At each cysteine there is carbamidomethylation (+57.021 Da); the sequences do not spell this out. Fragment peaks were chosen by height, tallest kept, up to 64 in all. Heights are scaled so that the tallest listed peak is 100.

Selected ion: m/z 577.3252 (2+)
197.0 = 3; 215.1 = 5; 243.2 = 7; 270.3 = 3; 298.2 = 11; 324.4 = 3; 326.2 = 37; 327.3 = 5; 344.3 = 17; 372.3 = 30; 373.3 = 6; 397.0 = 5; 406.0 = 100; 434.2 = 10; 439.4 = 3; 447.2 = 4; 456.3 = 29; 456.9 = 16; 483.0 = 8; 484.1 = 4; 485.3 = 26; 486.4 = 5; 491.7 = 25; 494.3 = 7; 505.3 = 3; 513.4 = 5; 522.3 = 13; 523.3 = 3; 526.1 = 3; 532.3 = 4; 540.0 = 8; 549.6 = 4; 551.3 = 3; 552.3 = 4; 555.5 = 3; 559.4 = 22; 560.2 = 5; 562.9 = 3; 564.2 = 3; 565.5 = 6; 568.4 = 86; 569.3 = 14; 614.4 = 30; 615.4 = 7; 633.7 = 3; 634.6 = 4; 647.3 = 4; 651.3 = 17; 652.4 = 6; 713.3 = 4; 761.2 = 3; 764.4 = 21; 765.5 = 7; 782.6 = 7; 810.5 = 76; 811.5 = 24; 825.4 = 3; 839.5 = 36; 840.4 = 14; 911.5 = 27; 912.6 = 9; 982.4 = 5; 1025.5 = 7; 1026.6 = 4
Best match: EITPVEIPQK
Confidence: near certain, 99%
Runners-up: -
Modifications: none; Chemical formula: C52H88N12O17; Theoretical neutral mass: 1152.6390 Da; Mass error: -2.8 ppm; Share of listed intensity explained: 68%; Cleavages seen: 5 of 9; Order not fixed by the main ion series: E1-I2, P4-V5, P8-K10
Explained peaks: 215.1 = a2 | 243.2 = b2 | 326.2 = b3-H2O | 344.3 = b3 | 372.3 = y3 | 373.3 = y3 13C | 406.0 = y7²⁺ | 456.3 = y8²⁺ | 485.3 = y4 | 486.4 = y4 13C | 522.3 = b5-H2O | 523.3 = b5-H2O 13C | 568.4 = parent-H2O²⁺ | 614.4 = y5 | 615.4 = y5 13C | 651.3 = b6-H2O | 652.4 = b6-H2O 13C | 764.4 = b7-H2O | 765.5 = b7-H2O 13C | 782.6 = b7 | 810.5 = y7 | 811.5 = y7 13C | 911.5 = y8 | 912.6 = y8 13C

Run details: This one is from Magallana gigas. Digestion enzyme: trypsin. MS2 resolution: low (0.5 m/z tolerance).